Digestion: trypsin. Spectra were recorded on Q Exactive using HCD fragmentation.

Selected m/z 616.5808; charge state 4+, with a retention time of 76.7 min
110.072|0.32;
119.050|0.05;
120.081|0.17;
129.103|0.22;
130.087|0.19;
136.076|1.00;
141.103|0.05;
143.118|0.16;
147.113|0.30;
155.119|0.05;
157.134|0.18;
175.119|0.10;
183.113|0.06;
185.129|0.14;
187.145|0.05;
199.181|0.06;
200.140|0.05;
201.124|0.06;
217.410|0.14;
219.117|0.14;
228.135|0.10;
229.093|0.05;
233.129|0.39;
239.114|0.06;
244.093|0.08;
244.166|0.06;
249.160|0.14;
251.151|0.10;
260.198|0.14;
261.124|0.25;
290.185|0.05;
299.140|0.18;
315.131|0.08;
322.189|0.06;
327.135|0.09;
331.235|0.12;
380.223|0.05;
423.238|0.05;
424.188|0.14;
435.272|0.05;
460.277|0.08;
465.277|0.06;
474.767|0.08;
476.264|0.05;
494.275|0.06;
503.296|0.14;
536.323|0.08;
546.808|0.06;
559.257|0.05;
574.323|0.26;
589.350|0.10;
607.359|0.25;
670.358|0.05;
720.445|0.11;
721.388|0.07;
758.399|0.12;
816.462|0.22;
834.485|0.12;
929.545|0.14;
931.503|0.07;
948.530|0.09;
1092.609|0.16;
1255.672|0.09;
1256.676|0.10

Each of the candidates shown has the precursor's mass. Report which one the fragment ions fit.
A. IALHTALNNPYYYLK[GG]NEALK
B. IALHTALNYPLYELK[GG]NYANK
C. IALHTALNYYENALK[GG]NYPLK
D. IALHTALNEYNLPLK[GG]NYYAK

A (IALHTALNNPYYYLK[GG]NEALK). Totals of matched b and y ions: 20 for A, 7 for B, 8 for C and 7 for D.

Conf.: high, 99%
Fragment assignments: 147.113 = y1 | 260.198 = y2 | 331.235 = y3 | 460.277 = y4 | 574.323 = y5 | 816.462 = y6 | 929.545 = y7 | 465.277 = y7²⁺ | 1092.609 = y8 | 546.808 = y8²⁺ | 1255.672 = y9 | 758.399 = y11²⁺ | 185.129 = b2 | 435.272 = b4 | 536.323 = b5 | 607.359 = b6 | 720.445 = b7 | 834.485 = b8 | 948.530 = b9 | 474.767 = b9²⁺ | 129.103 = y1-H2O | 130.087 = y1-NH3 | 589.350 = b6-H2O | 931.503 = b9-NH3 | 157.134 = a2 | 200.140 = LN-CO internal | 228.135 = LN internal | 229.093 = NN internal | 233.129 = PY-CO internal | 239.114 = HT internal | 244.093 = NE internal | 251.151 = LH internal | 261.124 = PY internal | 299.140 = YY-CO internal | 315.131 = NEA internal | 322.189 = ALH internal | 327.135 = YY internal | 423.238 = ALHT internal | 424.188 = PYY internal | 110.072 = imm. H | 136.076 = imm. Y | 1256.676 = y9 iso1